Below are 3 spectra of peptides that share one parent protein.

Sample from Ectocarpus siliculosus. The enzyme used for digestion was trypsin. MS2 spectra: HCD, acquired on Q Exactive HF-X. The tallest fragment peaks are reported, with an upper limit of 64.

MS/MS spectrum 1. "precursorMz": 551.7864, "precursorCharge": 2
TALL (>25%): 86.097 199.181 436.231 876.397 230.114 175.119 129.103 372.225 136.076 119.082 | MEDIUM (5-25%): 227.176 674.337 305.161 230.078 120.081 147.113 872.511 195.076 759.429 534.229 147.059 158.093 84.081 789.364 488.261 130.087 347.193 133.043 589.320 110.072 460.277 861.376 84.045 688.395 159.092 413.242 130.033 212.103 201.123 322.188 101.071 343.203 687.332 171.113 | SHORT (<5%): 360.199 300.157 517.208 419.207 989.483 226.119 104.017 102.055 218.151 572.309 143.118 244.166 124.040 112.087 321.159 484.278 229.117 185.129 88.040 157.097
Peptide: LLSDWQNAR, probability 99%
Ions assigned: y1 = 175.119; y3 = 360.199; y4 = 488.261; y5 = 674.337; y6 = 789.364; y7 = 876.397; y8 = 989.483; b2 = 227.176; y1-17 = 158.093; a2 = 199.181; SDWQ internal = 517.208; imm Q-17 = 84.045; imm L/I = 86.097; imm D = 88.040; imm Q = 101.071; imm R-17 = 112.087; imm W = 159.092
Probably mixed in: TQLAVEIAEK/2 at m/z 551.31, with y1 = 147.113; b2 = 230.114; y3 = 347.193; y4 = 460.277; y5 = 589.320; y7 = 759.429; y8 = 872.511

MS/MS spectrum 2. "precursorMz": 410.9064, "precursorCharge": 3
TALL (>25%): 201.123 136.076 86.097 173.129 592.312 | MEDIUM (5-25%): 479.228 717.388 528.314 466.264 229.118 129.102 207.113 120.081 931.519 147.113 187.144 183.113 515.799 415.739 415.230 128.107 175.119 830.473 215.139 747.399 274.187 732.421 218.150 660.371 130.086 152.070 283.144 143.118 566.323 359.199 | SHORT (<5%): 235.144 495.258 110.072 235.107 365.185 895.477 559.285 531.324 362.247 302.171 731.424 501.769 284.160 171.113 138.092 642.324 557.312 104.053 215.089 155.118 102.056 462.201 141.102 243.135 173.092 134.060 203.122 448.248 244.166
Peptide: VTVTIGEKEVR, probability 99%
Ions assigned: y1 = 175.119; y2 = 274.187; y4 = 531.324; y5 = 660.371; y6 = 717.388; y6^2 = 359.199; y7 = 830.473; y7^2 = 415.739; y8 = 931.519; y8^2 = 466.264; y9^2 = 515.799; y10^2 = 566.323; b2 = 201.123; y10-18^2 = 557.312; b2-18 = 183.113; a2 = 173.129; IG-28 internal = 143.118; IG internal = 171.113; TI-28 internal = 187.144; TI internal = 215.139; EV internal = 229.118; TVT-18 internal = 284.160; TVT internal = 302.171; imm L/I = 86.097; imm E = 102.056

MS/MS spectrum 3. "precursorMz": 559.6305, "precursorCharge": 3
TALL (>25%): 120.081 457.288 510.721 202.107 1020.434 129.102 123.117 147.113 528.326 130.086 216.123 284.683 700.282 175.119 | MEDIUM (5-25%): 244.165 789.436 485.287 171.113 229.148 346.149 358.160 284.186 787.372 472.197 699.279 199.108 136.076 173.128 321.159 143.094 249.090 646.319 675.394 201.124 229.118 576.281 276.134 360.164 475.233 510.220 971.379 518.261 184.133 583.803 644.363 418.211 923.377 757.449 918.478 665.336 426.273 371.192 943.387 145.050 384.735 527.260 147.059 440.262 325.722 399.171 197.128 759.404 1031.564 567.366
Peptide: TPTAFQLENFAPGKR, probability 99%
Ions assigned: y1 = 175.119; y4 = 457.288; y4^2 = 229.148; y5 = 528.326; y6 = 675.394; y7 = 789.436; y8 = 918.478; y9 = 1031.564; b2 = 199.108; b4 = 371.192; b5 = 518.261; b6 = 646.319; b7 = 759.404; y4-17 = 440.262; a2 = 171.113; imm F = 120.081

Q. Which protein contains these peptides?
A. PhoD-like phosphatase metallophosphatase domain-containing protein (Esi_0166_0065, D7FMC9).

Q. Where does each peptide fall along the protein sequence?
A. TPTAFQLENFAPGKR (21-35), VTVTIGEKEVR (38-48), LLSDWQNAR (331-339).

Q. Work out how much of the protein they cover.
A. 7% coverage, from 35 of 485 residues.